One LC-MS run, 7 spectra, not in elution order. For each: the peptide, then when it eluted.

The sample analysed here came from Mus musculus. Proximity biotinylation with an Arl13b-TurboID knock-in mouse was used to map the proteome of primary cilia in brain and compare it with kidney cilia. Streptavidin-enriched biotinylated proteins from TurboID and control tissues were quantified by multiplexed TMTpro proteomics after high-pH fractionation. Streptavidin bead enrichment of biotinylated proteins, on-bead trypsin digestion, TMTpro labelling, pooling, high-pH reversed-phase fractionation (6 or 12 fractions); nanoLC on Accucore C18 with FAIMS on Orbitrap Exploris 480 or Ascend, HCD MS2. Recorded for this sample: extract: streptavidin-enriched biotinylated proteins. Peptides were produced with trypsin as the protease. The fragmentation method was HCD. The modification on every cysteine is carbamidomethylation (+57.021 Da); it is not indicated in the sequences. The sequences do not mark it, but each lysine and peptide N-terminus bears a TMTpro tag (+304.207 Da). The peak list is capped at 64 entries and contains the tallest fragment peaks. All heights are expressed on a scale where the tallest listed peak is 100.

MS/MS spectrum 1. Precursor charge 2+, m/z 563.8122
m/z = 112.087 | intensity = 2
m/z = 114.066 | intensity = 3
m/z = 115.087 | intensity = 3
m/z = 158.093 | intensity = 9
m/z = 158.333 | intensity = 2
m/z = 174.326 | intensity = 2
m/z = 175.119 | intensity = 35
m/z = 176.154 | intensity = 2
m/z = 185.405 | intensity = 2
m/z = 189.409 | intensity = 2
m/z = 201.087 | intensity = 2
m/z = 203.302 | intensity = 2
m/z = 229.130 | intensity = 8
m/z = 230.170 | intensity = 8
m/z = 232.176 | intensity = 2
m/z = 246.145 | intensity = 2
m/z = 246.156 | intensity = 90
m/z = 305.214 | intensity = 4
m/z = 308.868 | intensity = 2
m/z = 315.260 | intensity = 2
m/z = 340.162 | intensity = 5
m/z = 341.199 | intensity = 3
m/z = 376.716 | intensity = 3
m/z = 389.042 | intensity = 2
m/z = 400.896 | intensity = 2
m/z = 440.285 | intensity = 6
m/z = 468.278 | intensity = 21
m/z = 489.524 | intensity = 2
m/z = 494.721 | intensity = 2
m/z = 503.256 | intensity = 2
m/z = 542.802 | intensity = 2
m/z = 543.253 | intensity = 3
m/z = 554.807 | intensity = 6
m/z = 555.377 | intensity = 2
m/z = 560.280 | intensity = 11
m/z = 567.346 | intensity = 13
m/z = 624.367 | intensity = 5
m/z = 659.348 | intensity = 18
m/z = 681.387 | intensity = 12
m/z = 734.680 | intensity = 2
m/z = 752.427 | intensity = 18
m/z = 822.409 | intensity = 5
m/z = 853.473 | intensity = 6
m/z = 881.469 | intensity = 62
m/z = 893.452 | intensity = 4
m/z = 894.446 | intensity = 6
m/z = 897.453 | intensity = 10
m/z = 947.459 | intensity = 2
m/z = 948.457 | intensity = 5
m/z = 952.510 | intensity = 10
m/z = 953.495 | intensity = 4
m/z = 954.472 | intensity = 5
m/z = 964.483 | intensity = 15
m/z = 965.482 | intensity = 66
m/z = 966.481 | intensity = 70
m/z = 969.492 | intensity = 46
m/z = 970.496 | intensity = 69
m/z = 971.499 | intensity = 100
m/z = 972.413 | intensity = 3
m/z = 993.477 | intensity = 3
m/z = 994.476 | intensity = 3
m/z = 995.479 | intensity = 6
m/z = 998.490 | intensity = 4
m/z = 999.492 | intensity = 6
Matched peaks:
175.12  y1 +R
246.16  y2 +A
503.26  y5 +GAE
560.28  y6 +G
659.35  y7 +V
468.28  b1 +Y
567.35  b2 +V
624.37  b3 +G
681.39  b4 +G
752.43  b5 +A
881.47  b6 +E
952.51  b7 +A
158.09  y1-NH3
229.13  y2-NH3
543.25  y6-NH3
440.29  a1
853.47  a6
554.81  precursor-H2O 2+
112.09  imm. R-NH3
305.21  tag ion
Leading candidate: YVGGAEAR
Reliability: 99%
Retention time: 20.9 min

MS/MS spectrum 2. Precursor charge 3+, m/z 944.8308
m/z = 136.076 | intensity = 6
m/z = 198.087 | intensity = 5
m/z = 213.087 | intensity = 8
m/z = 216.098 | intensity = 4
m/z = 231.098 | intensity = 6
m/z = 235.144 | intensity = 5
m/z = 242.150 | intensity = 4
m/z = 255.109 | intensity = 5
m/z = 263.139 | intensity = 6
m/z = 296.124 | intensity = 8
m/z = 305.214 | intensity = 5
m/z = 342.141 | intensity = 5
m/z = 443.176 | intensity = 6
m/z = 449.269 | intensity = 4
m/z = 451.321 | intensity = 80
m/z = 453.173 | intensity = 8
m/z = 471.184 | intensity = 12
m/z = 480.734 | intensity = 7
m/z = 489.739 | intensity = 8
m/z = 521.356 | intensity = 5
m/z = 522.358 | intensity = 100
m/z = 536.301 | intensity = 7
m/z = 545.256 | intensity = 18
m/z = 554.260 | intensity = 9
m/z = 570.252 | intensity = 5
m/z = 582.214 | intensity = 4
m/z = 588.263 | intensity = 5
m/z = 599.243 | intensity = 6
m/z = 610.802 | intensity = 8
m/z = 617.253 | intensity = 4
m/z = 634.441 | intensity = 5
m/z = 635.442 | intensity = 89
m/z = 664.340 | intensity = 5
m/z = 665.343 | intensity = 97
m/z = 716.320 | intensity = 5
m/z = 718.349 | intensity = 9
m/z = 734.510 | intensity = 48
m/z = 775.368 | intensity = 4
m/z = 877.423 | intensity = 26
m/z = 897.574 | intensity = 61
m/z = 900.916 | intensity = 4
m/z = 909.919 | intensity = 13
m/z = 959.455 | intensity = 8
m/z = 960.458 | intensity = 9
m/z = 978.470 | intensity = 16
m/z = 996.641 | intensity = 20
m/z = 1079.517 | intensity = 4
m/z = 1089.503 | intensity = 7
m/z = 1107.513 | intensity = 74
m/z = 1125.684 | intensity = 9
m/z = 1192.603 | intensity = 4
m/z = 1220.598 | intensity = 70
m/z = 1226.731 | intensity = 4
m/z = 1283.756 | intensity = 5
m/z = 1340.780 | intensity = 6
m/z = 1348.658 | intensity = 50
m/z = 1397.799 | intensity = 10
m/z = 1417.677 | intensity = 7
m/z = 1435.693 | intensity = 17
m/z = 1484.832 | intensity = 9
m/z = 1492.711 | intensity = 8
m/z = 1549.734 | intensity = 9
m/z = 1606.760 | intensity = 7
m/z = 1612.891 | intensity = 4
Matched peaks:
451.32  y1 +K
522.36  y2 +A
635.44  y3 +L
734.51  y4 +V
897.57  y5 +Y
996.64  y6 +V
1125.68  y7 +E
1226.73  y8 +T
1283.76  y9 +G
1340.78  y10 +G
1397.80  y11 +G
1484.83  y12 +S
1612.89  y13 +Q
1192.60  y20 2+
449.27  b2 +GS
536.30  b3 +S
665.34  b4 +E
877.42  b6 +PD
978.47  b7 +T
1107.51  b8 +E
1220.60  b9 +I
1348.66  b10 +Q
1435.69  b11 +S
1492.71  b12 +G
1549.73  b13 +G
1606.76  b14 +G
960.46  b7-H2O
1089.50  b8-H2O
1417.68  b11-H2O
1079.52  a8
198.09  QS-H2O internal
213.09  PD internal
216.10  QS internal
231.10  TE internal
235.14  VY-CO internal
242.15  IQ internal
263.14  VY internal
443.18  EPDT internal
136.08  imm. Y
305.21  tag ion
Leading candidate: GSSEPDTEIQSGGGTEVYVLAK
Reliability: 99%
Retention time: 58.9 min

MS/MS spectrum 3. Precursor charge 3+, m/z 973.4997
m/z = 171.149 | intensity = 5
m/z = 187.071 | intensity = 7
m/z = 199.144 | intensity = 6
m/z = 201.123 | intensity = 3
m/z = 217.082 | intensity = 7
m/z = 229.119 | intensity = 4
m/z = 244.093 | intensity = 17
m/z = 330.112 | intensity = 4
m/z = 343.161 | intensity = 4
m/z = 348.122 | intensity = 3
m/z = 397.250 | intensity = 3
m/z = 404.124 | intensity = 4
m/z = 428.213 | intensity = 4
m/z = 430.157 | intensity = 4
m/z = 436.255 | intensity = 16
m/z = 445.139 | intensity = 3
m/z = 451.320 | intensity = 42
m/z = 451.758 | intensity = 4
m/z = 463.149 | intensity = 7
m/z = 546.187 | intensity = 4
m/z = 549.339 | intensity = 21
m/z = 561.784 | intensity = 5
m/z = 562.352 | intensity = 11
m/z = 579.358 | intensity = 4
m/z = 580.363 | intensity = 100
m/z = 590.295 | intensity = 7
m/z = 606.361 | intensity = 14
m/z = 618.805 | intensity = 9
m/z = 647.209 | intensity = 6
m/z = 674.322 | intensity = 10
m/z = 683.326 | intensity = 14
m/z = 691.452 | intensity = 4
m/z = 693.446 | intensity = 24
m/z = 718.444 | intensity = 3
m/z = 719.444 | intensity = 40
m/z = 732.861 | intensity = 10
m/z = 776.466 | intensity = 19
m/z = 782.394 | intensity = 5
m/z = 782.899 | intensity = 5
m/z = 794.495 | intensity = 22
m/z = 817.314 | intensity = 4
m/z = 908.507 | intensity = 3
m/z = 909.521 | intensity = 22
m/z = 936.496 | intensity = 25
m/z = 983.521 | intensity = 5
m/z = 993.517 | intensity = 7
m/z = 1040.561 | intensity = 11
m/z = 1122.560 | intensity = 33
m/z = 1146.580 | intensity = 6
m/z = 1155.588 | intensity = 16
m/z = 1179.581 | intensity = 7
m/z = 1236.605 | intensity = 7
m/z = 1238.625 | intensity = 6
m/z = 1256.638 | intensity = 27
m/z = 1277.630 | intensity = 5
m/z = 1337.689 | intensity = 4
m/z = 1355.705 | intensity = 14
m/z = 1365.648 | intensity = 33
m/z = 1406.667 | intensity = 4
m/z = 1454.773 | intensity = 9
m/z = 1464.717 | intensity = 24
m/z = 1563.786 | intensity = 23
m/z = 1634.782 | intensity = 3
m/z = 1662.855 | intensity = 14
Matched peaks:
451.32  y1 +K
580.36  y2 +E
693.45  y3 +I
794.50  y4 +T
909.52  y5 +D
1040.56  y6 +M
1155.59  y7 +D
1256.64  y8 +T
1355.71  y9 +V
1454.77  y10 +V
436.26  b1 +M
549.34  b2 +I
606.36  b3 +G
719.44  b4 +L
776.47  b5 +G
936.50  b6 +C
993.52  b7 +G
1122.56  b8 +E
1179.58  b9 +G
1236.61  b10 +G
1365.65  b11 +E
1464.72  b12 +V
1563.79  b13 +V
1662.86  b14 +V
562.35  y2-H2O
1238.63  y8-H2O
1337.69  y9-H2O
691.45  a4
908.51  a6
171.15  VV-CO internal
187.07  GE internal
199.14  VV internal
201.12  VT internal
217.08  TD internal
229.12  EV internal
244.09  GEG internal
330.11  TDM-H2O internal
343.16  GGEV internal
348.12  TDM internal
404.12  GCGE internal
463.15  TDMD internal
Leading candidate: MIGLGCGEGGEVVVTDMDTIEK
Reliability: 99%
Retention time: 72.9 min

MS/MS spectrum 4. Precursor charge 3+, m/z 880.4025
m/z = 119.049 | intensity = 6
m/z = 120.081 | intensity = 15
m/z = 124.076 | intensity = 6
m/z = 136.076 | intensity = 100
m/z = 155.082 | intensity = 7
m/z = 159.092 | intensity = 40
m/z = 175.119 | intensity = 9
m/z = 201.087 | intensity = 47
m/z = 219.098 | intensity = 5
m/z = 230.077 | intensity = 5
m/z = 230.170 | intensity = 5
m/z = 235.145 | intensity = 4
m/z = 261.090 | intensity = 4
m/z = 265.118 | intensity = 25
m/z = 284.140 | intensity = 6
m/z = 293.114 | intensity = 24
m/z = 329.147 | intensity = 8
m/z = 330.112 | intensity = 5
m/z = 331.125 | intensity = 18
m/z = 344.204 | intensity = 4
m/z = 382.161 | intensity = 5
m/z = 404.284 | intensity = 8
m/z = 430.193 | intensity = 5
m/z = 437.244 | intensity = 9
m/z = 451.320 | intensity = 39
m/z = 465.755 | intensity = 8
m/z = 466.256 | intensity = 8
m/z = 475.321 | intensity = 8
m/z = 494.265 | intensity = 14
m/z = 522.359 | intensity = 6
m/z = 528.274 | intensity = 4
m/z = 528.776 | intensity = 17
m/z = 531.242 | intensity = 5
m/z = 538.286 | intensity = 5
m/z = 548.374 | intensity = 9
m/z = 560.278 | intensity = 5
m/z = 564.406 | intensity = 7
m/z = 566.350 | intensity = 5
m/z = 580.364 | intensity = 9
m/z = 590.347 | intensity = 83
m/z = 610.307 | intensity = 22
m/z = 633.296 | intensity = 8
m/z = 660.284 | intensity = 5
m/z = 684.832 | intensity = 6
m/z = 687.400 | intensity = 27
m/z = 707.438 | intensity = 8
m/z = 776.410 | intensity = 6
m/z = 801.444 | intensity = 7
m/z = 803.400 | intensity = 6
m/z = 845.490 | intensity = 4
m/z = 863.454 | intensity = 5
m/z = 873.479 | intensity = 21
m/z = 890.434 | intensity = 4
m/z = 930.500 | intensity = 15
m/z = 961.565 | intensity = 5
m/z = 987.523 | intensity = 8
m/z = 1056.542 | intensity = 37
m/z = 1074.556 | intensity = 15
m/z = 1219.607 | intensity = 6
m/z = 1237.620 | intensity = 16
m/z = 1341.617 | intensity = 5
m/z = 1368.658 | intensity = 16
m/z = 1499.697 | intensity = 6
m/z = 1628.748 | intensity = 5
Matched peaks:
219.10  y2 +EA
382.16  y3 +Y
404.28  b1 +V
475.32  b2 +A
590.35  b3 +D
687.40  b4 +P
873.48  b5 +W
930.50  b6 +G
987.52  b7 +G
1074.56  b8 +S
1237.62  b9 +Y
1368.66  b10 +M
1499.70  b11 +M
1628.75  b12 +E
201.09  y2-H2O
1056.54  b8-H2O
1219.61  b9-H2O
845.49  a5
230.08  ND internal
261.09  ME internal
265.12  YE-CO internal
284.14  PW internal
293.11  YE internal
329.15  NDV internal
331.13  TND internal
430.19  TNDV internal
136.08  imm. Y
159.09  imm. W
Leading candidate: VADPWGGSYMMESLTNDVYEA
Reliability: 99%
Retention time: 79.0 min

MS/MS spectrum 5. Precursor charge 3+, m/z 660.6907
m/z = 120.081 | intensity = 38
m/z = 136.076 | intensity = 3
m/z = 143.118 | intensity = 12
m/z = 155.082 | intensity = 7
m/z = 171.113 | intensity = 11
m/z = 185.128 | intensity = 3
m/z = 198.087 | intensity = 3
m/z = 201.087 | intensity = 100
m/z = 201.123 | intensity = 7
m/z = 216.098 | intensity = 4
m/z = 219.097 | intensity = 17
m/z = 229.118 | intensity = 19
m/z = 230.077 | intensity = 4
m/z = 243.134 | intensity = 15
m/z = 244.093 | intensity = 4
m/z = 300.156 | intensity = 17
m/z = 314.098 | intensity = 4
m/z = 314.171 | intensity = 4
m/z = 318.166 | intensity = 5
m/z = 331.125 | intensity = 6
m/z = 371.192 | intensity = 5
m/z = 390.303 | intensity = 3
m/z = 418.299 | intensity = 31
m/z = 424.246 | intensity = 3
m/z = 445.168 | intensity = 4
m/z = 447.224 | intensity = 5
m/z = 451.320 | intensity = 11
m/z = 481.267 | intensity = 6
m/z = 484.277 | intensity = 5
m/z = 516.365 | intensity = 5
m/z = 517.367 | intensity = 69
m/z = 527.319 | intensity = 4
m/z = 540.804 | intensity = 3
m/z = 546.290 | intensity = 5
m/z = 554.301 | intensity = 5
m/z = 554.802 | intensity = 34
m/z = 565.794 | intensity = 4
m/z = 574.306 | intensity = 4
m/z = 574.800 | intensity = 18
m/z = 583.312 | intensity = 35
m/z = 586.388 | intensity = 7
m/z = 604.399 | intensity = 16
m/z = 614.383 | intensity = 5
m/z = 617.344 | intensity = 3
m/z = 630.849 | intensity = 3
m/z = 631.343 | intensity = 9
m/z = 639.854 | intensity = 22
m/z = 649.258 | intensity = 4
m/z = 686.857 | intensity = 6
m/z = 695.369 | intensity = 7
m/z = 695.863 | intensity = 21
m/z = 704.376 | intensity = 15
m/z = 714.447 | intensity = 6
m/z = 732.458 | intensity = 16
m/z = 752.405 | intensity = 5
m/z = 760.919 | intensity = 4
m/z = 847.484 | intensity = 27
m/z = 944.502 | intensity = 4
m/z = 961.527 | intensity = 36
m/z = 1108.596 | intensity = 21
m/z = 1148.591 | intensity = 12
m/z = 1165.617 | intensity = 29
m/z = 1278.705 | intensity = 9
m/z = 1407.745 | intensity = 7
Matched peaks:
219.10  y2 +EA
318.17  y3 +V
418.30  b1 +L
517.37  b2 +V
604.40  b3 +S
732.46  b4 +Q
847.48  b5 +D
961.53  b6 +N
1108.60  b7 +F
1165.62  b8 +G
1278.71  b9 +L
1407.75  b10 +E
201.09  y2-H2O
300.16  y3-H2O
371.19  y4-H2O
586.39  b3-H2O
714.45  b4-H2O
944.50  b6-NH3
1148.59  b8-NH3
390.30  a1
143.12  GL-CO internal
171.11  GL internal
185.13  LA internal
198.09  SQ-H2O internal
201.12  VE-CO internal
216.10  SQ internal
229.12  VE internal
230.08  DN internal
243.13  LE internal
244.09  QD internal
314.17  ELA internal
331.13  SQD internal
445.17  SQDN internal
447.22  FGLE internal
120.08  imm. F
Leading candidate: LVSQDNFGLELAAVEA
Reliability: 99%
Retention time: 77.8 min

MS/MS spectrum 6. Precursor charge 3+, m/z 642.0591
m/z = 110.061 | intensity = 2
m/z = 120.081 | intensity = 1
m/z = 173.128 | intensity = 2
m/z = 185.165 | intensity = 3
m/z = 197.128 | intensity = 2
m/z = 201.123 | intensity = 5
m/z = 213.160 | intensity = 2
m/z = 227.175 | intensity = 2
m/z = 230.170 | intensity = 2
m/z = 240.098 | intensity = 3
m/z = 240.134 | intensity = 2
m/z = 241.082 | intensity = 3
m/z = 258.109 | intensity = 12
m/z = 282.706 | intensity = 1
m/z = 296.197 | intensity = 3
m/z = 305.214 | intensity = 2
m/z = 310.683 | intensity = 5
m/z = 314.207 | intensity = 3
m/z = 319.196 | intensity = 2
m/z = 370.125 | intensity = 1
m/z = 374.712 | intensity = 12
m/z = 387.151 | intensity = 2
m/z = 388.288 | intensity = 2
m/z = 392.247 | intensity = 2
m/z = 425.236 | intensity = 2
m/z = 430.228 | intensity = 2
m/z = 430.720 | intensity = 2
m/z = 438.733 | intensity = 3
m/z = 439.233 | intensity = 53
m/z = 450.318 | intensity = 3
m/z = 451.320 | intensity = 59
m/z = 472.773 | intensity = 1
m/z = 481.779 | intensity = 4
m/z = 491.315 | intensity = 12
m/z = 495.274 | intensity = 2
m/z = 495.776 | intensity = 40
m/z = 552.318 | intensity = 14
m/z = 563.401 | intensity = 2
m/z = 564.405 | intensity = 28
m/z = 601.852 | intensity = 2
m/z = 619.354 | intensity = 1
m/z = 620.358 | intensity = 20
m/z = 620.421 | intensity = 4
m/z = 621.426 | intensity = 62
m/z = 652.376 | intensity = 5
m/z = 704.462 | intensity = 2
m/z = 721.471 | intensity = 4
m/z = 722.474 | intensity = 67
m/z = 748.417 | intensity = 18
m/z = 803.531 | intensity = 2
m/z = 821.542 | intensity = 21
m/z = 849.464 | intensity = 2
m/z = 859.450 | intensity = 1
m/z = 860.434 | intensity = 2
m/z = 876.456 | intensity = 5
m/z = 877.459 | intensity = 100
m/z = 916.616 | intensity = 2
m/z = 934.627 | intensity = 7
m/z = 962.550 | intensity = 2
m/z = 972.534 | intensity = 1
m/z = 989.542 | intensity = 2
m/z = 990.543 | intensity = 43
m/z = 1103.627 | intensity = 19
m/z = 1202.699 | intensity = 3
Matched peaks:
451.32  y1 +K
564.41  y2 +I
282.71  y2 2+
621.43  y3 +G
722.47  y4 +T
821.54  y5 +V
934.63  y6 +L
392.25  b1 +S
491.32  b2 +V
620.36  b3 +E
748.42  b4 +Q
877.46  b5 +E
990.54  b6 +I
1103.63  b7 +L
1202.70  b8 +V
704.46  y4-H2O
803.53  y5-H2O
916.62  y6-H2O
859.45  b5-H2O
860.43  b5-NH3
972.53  b6-H2O
849.46  a5
962.55  a6
173.13  VT-CO internal
185.17  LV-CO internal
201.12  VT internal
213.16  LV internal
227.18  IL internal
240.10  EQ-H2O internal
258.11  EQ internal
296.20  LVT-H2O internal
314.21  LVT internal
387.15  EQE internal
305.21  tag ion
Leading candidate: SVEQEILVTGIK
Reliability: 99%
Retention time: 66.1 min

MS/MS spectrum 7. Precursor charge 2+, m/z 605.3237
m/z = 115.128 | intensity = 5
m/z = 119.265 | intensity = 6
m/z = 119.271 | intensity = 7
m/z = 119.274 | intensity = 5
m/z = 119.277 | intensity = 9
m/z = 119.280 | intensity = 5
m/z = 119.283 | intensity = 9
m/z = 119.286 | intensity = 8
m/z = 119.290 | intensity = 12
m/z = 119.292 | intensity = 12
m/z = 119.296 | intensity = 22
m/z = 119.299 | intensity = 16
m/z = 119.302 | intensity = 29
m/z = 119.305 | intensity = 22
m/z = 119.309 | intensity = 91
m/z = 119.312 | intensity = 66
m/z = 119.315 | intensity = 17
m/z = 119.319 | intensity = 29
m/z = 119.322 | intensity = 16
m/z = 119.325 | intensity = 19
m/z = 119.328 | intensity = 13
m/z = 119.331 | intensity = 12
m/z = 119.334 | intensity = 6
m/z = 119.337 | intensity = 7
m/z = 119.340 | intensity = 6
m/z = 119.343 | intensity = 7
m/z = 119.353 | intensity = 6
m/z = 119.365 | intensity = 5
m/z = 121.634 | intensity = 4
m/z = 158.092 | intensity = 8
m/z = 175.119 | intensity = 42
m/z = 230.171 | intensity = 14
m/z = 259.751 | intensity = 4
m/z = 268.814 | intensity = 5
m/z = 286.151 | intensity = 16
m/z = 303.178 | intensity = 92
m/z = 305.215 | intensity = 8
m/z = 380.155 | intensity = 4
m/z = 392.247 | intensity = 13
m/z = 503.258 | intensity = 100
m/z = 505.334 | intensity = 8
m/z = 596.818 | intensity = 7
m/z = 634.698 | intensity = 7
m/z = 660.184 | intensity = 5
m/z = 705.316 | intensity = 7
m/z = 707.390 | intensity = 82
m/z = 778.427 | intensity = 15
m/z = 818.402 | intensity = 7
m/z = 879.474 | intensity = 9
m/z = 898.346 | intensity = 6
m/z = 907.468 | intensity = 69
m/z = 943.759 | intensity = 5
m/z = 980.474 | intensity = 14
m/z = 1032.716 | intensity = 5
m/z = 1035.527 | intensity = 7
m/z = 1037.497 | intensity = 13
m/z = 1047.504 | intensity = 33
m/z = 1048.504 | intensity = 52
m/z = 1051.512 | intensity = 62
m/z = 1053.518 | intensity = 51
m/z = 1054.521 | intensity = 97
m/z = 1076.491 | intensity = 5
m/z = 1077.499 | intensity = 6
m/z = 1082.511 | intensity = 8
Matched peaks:
175.12  y1 +R
303.18  y2 +Q
503.26  y4 +AE
705.32  y6 +SD
818.40  y7 +I
392.25  b1 +S
505.33  b2 +I
707.39  b4 +SD
778.43  b5 +A
907.47  b6 +E
1035.53  b7 +Q
158.09  y1-NH3
286.15  y2-NH3
879.47  a6
305.22  tag ion
Leading candidate: SISDAEQR
Reliability: 98%
Retention time: 18.4 min